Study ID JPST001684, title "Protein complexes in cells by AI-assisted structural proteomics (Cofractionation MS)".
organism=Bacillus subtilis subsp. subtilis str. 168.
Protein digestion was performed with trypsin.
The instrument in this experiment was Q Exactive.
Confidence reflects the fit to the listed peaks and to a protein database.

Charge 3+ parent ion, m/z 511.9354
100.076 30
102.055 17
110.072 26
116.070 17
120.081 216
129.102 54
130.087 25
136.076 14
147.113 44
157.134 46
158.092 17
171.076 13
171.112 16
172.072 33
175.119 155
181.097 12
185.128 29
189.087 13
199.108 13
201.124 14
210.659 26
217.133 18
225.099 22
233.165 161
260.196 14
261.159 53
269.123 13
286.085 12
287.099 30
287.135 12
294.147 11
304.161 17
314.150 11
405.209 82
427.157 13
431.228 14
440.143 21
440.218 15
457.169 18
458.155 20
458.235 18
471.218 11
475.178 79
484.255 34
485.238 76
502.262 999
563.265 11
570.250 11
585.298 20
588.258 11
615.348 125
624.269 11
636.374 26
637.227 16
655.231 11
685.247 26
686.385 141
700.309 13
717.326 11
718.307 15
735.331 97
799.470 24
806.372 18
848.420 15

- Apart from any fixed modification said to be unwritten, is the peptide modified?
  No modification to report.

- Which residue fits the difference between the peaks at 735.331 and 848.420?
  With a residue mass of 113.084, leucine or isoleucine (L/I) matches the gap of 113.089.

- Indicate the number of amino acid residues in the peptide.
  14 residues.

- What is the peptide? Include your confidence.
  FISTNGDIAIPTER (prob. 0.99)

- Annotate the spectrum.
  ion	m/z
E immonium	102.055
F immonium	120.081
internal IA-28	157.134
y1-17	158.092
internal ST-18	171.076
internal PT-28	171.112
internal NG	172.072
y1	175.119
internal PT-18	181.097
internal IA	185.128
internal ST	189.087
internal PT	199.108
internal IS	201.124
a2	233.165
b2	261.159
internal NGD	287.099
y2-17	287.135
y2	304.161
y3	405.209
b4-18	431.228
y4-18	484.255
y4-17	485.238
y4	502.262
y11-17^2+	585.298
y5	615.348
y6	686.385
b7-18	717.326
b7-17	718.307
b7	735.331
y7	799.470
b8	848.420

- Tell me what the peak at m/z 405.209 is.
  Identity of m/z 405.209: y3 - the last 3 residues (TER), charge 1+.

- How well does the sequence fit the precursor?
  Compared with the calculated m/z (511.9351), the error amounts to +0.6 ppm.